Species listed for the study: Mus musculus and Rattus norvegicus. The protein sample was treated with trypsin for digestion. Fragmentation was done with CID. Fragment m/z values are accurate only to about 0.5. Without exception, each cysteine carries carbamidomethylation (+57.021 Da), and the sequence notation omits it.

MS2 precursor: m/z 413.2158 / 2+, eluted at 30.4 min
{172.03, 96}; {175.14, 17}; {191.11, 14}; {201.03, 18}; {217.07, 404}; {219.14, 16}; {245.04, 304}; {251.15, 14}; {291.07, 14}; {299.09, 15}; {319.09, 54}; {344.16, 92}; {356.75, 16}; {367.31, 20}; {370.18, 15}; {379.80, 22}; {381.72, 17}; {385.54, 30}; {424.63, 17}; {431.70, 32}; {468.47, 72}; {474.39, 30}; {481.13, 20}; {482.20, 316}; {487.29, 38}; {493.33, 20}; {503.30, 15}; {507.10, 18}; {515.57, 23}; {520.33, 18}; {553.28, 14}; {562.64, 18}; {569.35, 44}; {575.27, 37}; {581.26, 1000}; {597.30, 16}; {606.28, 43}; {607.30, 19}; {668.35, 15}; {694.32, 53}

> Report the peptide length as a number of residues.
It contains 7 residues.

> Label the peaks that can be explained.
[(217.07, "a2"), (245.04, "b2"), (319.09, "y3"), (344.16, "b3"), (482.20, "y4"), (581.26, "y5"), (694.32, "y6")]

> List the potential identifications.
MIVYSGR
Match confidence: high

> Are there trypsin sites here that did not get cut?
No site was missed.

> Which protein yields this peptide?
Seizure 6-like protein (Sez6l, Q6P1D5, Mus musculus), residues 446 to 452.

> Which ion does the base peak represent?
The ion observed at m/z 581.26 is y5. It represents the last 5 residues (VYSGR), charge 1+.